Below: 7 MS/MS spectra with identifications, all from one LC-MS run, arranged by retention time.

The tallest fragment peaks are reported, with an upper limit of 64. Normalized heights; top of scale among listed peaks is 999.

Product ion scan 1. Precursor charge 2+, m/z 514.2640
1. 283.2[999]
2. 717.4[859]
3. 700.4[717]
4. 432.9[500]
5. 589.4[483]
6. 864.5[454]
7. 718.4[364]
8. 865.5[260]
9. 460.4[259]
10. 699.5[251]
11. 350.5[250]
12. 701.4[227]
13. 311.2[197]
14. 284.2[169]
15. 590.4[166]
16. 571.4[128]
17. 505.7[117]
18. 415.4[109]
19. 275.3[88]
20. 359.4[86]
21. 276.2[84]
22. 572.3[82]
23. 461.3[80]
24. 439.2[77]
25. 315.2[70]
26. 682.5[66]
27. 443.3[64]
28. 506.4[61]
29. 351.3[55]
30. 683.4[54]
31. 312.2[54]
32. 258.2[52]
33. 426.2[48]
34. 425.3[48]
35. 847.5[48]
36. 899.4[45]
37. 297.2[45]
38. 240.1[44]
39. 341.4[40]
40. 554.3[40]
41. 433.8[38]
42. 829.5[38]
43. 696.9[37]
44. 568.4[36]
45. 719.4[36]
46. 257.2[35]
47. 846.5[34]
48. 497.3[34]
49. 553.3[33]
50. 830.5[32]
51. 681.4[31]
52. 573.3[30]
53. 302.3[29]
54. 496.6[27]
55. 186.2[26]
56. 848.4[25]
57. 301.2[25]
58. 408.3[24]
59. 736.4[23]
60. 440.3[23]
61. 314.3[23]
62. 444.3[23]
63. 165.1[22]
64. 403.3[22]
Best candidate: YFQEGQKK
ID confidence: 0.99
Peak annotations: {"257.2": "y2-H2O", "258.2": "y2-NH3", "275.3": "y2", "283.2": "a2", "311.2": "b2", "359.4": "y6++", "403.3": "y3", "432.9": "y7++", "439.2": "b3", "440.3": "b3 isotope", "443.3": "y4-NH3", "444.3": "y4-NH3 isotope", "460.4": "y4", "461.3": "y4 isotope", "568.4": "b4", "571.4": "y5-H2O", "589.4": "y5", "590.4": "y5 isotope", "699.5": "y6-H2O", "700.4": "y6-NH3", "701.4": "y6-NH3 isotope", "717.4": "y6", "718.4": "y6 isotope", "736.4": "b6-NH3", "846.5": "y7-H2O", "847.5": "y7-NH3", "848.4": "y7-NH3 isotope", "864.5": "y7", "865.5": "y7 isotope"}

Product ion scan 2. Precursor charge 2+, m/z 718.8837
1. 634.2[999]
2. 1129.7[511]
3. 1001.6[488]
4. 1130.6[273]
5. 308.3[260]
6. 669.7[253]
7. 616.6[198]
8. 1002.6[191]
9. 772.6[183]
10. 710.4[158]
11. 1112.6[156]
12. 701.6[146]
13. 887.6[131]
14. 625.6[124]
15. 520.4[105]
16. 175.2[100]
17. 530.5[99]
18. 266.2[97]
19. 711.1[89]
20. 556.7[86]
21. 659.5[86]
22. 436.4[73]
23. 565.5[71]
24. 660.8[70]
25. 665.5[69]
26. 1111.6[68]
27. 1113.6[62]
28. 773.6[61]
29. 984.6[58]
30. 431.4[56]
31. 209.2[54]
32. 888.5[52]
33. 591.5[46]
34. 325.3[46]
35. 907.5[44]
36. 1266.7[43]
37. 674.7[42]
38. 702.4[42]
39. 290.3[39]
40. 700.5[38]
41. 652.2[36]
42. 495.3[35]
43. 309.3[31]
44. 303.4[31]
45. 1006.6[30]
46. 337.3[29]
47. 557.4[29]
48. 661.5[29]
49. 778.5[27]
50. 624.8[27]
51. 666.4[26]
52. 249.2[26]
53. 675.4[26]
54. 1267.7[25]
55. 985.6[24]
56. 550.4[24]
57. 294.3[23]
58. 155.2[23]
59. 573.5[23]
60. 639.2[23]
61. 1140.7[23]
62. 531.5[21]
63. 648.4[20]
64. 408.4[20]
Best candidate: VAHQNDLEVQKR
ID confidence: 0.99
Peak annotations: {"175.2": "y1", "290.3": "b3-H2O", "303.4": "y2", "308.3": "b3", "408.4": "a4", "431.4": "y3", "436.4": "b4", "530.5": "y4", "531.5": "y4 isotope", "550.4": "b5", "565.5": "y9++", "634.2": "y10++", "648.4": "b6-NH3", "659.5": "y5", "665.5": "b6", "666.4": "b6 isotope", "669.7": "y11++", "772.6": "y6", "773.6": "y6 isotope", "778.5": "b7", "887.6": "y7", "888.5": "y7 isotope", "907.5": "b8", "984.6": "y8-NH3", "985.6": "y8-NH3 isotope", "1001.6": "y8", "1002.6": "y8 isotope", "1006.6": "b9", "1111.6": "y9-H2O", "1112.6": "y9-NH3", "1113.6": "y9-NH3 isotope", "1129.7": "y9", "1130.6": "y9 isotope", "1266.7": "y10", "1267.7": "y10 isotope"}

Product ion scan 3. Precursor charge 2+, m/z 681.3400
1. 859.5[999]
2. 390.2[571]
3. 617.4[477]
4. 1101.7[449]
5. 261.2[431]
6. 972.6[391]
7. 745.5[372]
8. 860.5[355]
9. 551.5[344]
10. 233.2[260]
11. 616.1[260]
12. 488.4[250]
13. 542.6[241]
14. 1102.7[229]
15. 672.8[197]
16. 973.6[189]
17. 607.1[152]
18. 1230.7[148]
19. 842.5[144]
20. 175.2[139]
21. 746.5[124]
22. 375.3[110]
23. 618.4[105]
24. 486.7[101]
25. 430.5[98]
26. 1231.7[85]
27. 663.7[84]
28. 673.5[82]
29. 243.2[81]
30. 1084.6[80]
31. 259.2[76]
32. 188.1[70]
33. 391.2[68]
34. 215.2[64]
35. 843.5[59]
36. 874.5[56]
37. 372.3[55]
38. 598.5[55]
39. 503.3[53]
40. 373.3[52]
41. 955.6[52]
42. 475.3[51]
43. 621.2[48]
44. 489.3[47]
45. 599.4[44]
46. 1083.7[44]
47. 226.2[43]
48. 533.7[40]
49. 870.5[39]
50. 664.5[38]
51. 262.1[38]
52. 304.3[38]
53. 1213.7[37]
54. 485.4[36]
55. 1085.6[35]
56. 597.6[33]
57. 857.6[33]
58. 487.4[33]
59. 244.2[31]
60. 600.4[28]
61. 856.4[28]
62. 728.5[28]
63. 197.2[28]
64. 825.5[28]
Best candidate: MEEINKELAER
ID confidence: 0.99
Peak annotations: {"175.2": "y1", "233.2": "a2", "243.2": "b2-H2O", "261.2": "b2", "304.3": "y2", "372.3": "b3-H2O", "375.3": "y3", "390.2": "b3", "391.2": "b3 isotope", "430.5": "y7++", "475.3": "a4", "485.4": "b4-H2O", "486.7": "y8++", "488.4": "y4", "489.3": "y4 isotope", "503.3": "b4", "551.5": "y9++", "607.1": "y10-H2O++", "616.1": "y10++", "617.4": "y5", "618.4": "y5 isotope", "745.5": "y6", "746.5": "y6 isotope", "842.5": "y7-NH3", "843.5": "y7-NH3 isotope", "856.4": "b7-H2O", "857.6": "b7-NH3", "859.5": "y7", "860.5": "y7 isotope", "874.5": "b7", "955.6": "y8-NH3", "972.6": "y8", "973.6": "y8 isotope", "1083.7": "y9-H2O", "1084.6": "y9-NH3", "1085.6": "y9-NH3 isotope", "1101.7": "y9", "1102.7": "y9 isotope", "1213.7": "y10-NH3", "1230.7": "y10", "1231.7": "y10 isotope"}

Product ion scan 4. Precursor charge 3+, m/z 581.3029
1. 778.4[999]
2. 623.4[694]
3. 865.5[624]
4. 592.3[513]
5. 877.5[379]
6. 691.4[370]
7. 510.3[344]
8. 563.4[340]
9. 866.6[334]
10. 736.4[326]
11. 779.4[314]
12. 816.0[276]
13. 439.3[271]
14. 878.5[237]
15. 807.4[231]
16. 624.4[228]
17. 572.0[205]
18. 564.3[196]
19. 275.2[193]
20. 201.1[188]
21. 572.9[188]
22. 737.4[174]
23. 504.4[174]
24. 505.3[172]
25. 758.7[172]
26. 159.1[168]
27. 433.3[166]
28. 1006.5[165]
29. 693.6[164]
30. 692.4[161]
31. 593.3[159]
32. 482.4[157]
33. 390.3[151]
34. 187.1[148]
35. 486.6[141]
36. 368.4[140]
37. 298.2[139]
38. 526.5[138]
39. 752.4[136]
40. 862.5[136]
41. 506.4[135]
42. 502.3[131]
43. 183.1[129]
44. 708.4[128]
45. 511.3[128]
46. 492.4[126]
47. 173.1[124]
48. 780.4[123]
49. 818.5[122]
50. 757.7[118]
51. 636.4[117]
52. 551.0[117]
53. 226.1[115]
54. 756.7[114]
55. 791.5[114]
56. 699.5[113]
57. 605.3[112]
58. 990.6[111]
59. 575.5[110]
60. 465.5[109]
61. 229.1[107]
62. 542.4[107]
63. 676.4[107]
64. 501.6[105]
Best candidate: TEHAALIEVSVSDDKK
ID confidence: 0.99
Peak annotations: {"275.2": "y2", "390.3": "y3", "433.3": "b8++", "439.3": "b4 or y8++", "505.3": "y4", "510.3": "b5", "511.3": "b5 isotope", "526.5": "b10++", "592.3": "y5", "593.3": "y5 isotope", "605.3": "b6-H2O", "623.4": "b6", "624.4": "b6 isotope", "691.4": "y6", "692.4": "y6 isotope", "708.4": "a7", "736.4": "b7", "737.4": "b7 isotope", "756.7": "y14++", "778.4": "y7", "779.4": "y7 isotope", "865.5": "b8", "866.6": "b8 isotope", "877.5": "y8", "878.5": "y8 isotope", "1006.5": "y9"}

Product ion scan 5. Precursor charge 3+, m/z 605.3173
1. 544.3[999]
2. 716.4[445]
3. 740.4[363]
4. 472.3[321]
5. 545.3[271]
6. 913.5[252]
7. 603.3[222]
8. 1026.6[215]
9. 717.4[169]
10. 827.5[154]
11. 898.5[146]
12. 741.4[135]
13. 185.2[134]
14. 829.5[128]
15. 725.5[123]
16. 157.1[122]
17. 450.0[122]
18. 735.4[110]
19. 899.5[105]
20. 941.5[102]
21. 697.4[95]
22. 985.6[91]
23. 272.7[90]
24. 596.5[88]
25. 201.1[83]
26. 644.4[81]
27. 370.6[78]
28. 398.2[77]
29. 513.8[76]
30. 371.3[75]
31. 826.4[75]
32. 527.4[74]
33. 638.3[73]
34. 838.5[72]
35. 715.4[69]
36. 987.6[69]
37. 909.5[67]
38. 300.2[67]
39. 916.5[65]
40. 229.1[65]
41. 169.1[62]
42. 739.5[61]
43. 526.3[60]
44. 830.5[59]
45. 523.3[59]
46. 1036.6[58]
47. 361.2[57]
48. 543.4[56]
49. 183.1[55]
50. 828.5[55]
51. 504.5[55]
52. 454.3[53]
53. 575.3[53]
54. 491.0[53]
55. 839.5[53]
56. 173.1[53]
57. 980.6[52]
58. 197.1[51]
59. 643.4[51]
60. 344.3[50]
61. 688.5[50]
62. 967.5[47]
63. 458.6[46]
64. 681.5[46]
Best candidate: KEDMVIISASPVPGNEK
ID confidence: 0.99
Peak annotations: {"272.7": "y5++", "450.0": "y9++ or b8-H2O++", "526.3": "y5-H2O", "544.3": "y5", "545.3": "y5 isotope", "575.3": "a5", "603.3": "b5", "643.4": "y6", "716.4": "b6", "717.4": "b6 isotope", "740.4": "y7", "741.4": "y7 isotope", "827.5": "y8", "828.5": "y8 isotope", "829.5": "b7", "830.5": "b7 isotope", "898.5": "y9", "899.5": "y9 isotope", "916.5": "b8", "967.5": "y10-H2O", "985.6": "y10", "987.6": "b9"}

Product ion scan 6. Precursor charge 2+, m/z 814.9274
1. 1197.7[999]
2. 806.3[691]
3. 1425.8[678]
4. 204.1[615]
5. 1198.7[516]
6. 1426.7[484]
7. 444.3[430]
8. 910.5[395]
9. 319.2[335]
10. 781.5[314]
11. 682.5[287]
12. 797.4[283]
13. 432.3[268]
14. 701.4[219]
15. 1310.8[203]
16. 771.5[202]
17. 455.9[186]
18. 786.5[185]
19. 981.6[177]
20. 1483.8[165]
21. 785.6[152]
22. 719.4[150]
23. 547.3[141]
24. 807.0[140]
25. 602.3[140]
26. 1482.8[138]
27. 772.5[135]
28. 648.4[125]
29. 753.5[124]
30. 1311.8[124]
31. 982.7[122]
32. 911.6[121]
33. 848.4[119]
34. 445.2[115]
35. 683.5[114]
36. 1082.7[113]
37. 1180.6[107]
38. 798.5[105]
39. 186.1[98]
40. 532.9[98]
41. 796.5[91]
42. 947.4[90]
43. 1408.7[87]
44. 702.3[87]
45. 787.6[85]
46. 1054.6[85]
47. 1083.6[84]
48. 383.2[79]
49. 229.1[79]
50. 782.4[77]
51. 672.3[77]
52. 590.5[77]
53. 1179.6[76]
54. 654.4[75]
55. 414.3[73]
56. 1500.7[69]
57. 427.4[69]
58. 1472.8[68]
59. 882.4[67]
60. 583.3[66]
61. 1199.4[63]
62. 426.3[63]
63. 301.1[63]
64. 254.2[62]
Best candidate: RPESLVVEATDLDGK
ID confidence: 0.99
Peak annotations: {"186.1": "y2-H2O", "204.1": "y2", "254.2": "b2", "301.1": "y3-H2O", "319.2": "y3", "383.2": "b3", "414.3": "y4-H2O", "432.3": "y4", "455.9": "b8++", "547.3": "y5", "583.3": "b5", "648.4": "y6", "654.4": "a6", "682.5": "b6", "683.5": "b6 isotope", "701.4": "y7-H2O", "702.3": "y7-H2O isotope", "719.4": "y7", "753.5": "a7", "781.5": "b7", "782.4": "b7 isotope", "806.3": "p-H2O++", "848.4": "y8", "910.5": "b8", "911.6": "b8 isotope", "947.4": "y9", "981.6": "b9", "982.7": "b9 isotope", "1054.6": "a10", "1082.7": "b10", "1083.6": "b10 isotope", "1179.6": "b11-H2O", "1180.6": "b11-NH3", "1197.7": "b11", "1198.7": "b11 isotope", "1310.8": "b12", "1311.8": "b12 isotope", "1408.7": "b13-NH3", "1425.8": "b13", "1426.7": "b13 isotope", "1472.8": "y14", "1482.8": "b14"}

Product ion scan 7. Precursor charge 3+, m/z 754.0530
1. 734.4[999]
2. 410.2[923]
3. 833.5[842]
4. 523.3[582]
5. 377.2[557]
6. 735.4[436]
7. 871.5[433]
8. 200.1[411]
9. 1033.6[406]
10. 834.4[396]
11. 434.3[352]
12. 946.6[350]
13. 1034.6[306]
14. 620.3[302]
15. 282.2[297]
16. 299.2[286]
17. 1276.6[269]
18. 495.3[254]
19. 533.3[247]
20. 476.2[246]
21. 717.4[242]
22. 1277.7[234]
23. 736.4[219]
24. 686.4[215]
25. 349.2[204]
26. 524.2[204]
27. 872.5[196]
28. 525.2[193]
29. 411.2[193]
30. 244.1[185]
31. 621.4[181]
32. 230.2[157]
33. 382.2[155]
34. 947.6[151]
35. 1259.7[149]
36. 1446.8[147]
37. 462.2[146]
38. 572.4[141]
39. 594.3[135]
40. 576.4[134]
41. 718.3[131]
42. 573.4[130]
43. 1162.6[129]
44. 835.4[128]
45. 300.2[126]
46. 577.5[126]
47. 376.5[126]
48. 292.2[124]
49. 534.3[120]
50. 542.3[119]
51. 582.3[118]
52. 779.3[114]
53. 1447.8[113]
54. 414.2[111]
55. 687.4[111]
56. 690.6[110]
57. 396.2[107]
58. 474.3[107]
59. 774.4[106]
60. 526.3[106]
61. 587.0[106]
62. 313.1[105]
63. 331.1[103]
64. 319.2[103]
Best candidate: (pyro)-QVAQIYQGINESLVNSVDATK
ID confidence: 0.99
Peak annotations: {"230.2": "y2-H2O", "282.2": "b3", "319.2": "y3", "382.2": "a4", "410.2": "b4", "411.2": "b4 isotope", "434.3": "y4", "495.3": "a5", "523.3": "b5", "524.2": "b5 isotope", "533.3": "y5", "582.3": "y11++", "620.3": "y6", "686.4": "b6", "687.4": "b6 isotope", "734.4": "y7", "735.4": "y7 isotope", "833.5": "y8", "834.4": "y8 isotope", "871.5": "b8", "872.5": "b8 isotope", "946.6": "y9", "947.6": "y9 isotope", "1033.6": "y10", "1034.6": "y10 isotope", "1162.6": "y11", "1259.7": "y12-NH3", "1276.6": "y12", "1277.7": "y12 isotope", "1446.8": "y14", "1447.8": "y14 isotope"}

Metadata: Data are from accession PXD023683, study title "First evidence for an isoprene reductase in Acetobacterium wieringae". Recorded for this sample: organism: enrichment culture (Acetobacterium wieringae and Comamonas sp.); material: cells; medium: H2/bicarbonate minimal medium; treatment: isoprene; time: 10 days. Proteins were subjected to digestion with trypsin. The mass spectrometer used was Orbitrap Fusion Lumos, with HCD as the fragmentation method. Expect fragment mass errors of up to 0.5 m/z.